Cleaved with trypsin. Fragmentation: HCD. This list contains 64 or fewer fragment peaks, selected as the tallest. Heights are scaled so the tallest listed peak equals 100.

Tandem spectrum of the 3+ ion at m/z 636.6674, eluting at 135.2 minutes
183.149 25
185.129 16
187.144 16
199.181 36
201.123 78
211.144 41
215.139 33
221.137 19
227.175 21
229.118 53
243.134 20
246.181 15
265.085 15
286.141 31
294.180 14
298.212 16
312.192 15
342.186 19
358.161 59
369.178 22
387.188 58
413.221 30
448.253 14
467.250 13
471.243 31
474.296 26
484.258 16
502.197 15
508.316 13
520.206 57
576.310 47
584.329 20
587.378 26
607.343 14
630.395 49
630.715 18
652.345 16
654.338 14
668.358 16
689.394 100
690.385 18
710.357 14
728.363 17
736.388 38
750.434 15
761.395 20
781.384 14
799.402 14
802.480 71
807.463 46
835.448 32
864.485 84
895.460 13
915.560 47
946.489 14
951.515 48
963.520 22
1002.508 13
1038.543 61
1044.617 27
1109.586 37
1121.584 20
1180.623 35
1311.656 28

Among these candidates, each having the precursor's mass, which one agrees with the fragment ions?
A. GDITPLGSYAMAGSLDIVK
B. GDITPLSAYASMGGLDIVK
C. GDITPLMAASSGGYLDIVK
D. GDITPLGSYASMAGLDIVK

Choose C, GDITPLMAASSGGYLDIVK.

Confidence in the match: very high, 99%
Ion assignments: 246.18 is y2 | 286.14 is b3 | 294.18 is ITP-H2O internal | 312.19 is ITP internal | 342.19 is PLM internal | 369.18 is b4-H2O | 387.19 is b4 | 413.22 is PLMA internal | 467.25 is y9-H2O++ | 474.30 is y4 | 484.26 is PLMAA internal | 587.38 is y5 | 710.36 is b7-H2O | 728.36 is b7 | 750.43 is y6 | 761.40 is y15++ | 781.38 is b8-H2O | 799.40 is b8 | 807.46 is y7 | 864.49 is y8 | 951.52 is y9 | 1038.54 is y10 | 1109.59 is y11 | 1180.62 is y12 | 1311.66 is y13